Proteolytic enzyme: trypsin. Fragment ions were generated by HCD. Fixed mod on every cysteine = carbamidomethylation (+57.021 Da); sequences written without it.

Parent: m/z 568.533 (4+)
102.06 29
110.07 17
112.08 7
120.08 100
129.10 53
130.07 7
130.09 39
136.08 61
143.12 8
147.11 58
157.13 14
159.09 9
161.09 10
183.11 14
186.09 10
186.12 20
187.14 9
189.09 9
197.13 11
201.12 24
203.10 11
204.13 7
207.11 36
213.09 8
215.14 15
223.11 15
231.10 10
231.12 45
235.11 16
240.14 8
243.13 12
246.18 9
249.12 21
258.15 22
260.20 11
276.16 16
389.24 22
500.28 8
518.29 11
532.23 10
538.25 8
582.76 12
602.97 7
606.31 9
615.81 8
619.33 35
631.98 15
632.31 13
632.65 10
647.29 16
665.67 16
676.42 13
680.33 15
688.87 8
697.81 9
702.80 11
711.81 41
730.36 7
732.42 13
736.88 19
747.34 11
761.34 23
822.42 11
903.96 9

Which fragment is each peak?
102.06 a1, 110.07 imm. H, 120.08 imm. F, 129.10 y1-H2O, 130.07 y2-NH3 2+, 130.09 y1-NH3, 136.08 imm. Y, 147.11 y1, 161.09 int. TS-CO, 187.14 int. LT-CO, 189.09 int. TS, 197.13 int. LT-H2O, 203.10 int. TE-CO, 213.09 int. TE-H2O, 215.14 int. LT, 231.10 int. TE, 243.13 int. EL, 249.12 a2, 258.15 y2-H2O, 276.16 y2, 389.24 y3, 500.28 y4-H2O, 602.97 y14 3+, 619.33 y5, 631.98 y15 3+, 647.29 b10-H2O 2+, 665.67 y16 3+, 711.81 b11-H2O 2+, 732.42 y6, 761.34 b12-H2O 2+, 822.42 y13 2+, 903.96 y14 2+

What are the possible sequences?
EFTSYFQRHDEVLTELEK
Probability: 99%
Other candidates: none found